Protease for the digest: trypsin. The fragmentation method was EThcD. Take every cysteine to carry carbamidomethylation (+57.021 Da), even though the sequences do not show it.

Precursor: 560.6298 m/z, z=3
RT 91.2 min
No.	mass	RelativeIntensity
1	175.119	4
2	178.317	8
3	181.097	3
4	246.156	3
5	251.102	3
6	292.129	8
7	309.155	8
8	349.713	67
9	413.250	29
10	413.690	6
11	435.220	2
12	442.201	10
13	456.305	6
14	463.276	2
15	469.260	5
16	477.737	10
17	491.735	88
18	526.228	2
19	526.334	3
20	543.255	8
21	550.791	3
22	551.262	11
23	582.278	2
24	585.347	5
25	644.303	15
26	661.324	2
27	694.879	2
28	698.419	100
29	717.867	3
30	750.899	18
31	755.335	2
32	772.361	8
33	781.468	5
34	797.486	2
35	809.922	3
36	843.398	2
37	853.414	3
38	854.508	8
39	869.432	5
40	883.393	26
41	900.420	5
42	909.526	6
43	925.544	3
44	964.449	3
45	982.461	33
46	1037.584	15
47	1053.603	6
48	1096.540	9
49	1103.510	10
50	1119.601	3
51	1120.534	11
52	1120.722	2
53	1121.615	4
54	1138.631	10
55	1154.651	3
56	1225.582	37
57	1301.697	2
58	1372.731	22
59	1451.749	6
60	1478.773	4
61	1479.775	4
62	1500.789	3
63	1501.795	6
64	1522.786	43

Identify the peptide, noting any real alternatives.
YQAYTQAGVPELLAR, confident, 99%

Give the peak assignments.
175.119 is y1+, 246.156 is y2+, 698.419 is y6+, 349.713 is y6++, 797.486 is y7+, 854.508 is y8+, 925.544 is y9+, 463.276 is y9++, 1053.603 is y10+, 1154.651 is y11+, 694.879 is y13++, 456.305 is z4+, 585.347 is z5+, 781.468 is z7+, 909.526 is z9+, 1037.584 is z10+, 1138.631 is z11+, 1301.697 is z12+, 1372.731 is z13+, 1500.789 is z14+, 750.899 is z14++, 292.129 is b2+, 526.228 is b4+, 755.335 is b6+, 883.393 is b8+, 982.461 is b9+, 181.097 is c1+, 309.155 is c2+, 543.255 is c4+, 644.303 is c5+, 772.361 is c6+, 843.398 is c7+, 900.420 is c8+, 1096.540 is c10+, 1225.582 is c11+, 1451.749 is c13+, 1522.786 is c14+, 1501.795 is z14+H+, 964.449 is b9-H2O+

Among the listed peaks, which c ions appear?
c1, c2, c4, c5, c6, c7, c8, c10, c11, c13 and c14.